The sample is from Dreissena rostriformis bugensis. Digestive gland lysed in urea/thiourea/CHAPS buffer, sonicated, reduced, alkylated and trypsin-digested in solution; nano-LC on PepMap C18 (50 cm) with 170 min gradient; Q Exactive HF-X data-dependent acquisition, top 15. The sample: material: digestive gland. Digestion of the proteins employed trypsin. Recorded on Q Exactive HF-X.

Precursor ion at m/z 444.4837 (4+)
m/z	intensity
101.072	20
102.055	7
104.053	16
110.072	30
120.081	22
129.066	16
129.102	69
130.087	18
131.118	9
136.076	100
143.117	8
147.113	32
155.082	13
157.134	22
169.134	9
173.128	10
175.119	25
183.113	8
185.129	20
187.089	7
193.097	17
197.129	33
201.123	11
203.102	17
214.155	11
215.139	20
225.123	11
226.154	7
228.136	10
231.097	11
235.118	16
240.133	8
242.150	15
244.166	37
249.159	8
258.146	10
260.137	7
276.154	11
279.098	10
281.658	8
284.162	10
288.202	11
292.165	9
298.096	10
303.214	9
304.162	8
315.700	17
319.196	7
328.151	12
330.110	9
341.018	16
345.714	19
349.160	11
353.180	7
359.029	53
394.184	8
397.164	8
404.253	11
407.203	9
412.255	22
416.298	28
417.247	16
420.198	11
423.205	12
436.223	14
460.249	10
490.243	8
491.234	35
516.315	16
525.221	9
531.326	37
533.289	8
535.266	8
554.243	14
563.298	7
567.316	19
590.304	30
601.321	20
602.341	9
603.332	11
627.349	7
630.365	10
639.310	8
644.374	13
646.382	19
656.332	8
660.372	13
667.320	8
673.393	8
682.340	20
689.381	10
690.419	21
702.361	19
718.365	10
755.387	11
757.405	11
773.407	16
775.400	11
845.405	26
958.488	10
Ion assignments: 147.113 is y1 | 276.154 is y2 | 404.253 is y3 | 567.316 is y4 | 284.162 is y4 2+ | 682.340 is y5 | 845.405 is y6 | 423.205 is y6 2+ | 958.488 is y7 | 197.129 is b2 | 260.137 is b5 2+ | 590.304 is b6 | 689.381 is b7 | 129.102 is y1-H2O | 130.087 is y1-NH3 | 258.146 is y2-H2O | 535.266 is y8-NH3 2+ | 169.134 is a2 | 242.150 is int(AAV) | 349.160 is int(PHN) | 394.184 is int(HNAA) | 412.255 is int(AVQI) | 420.198 is int(PHNA) | 491.234 is int(PHNAA) | 101.072 is immonium Q | 102.055 is immonium E | 110.072 is immonium H | 136.076 is immonium Y
Ranking: {"VPHNAAVQIYDYKEK": "near certain, 99%"}
Chemical formula: C81H123N21O24
Precursor error: +0.4 ppm
Share of listed intensity explained: 38%
Cleavages seen: 11 of 14
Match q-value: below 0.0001
Precursor neutral mass: 1773.906 Da
Residues whose order the peaks leave open: V1-P2, H3-A5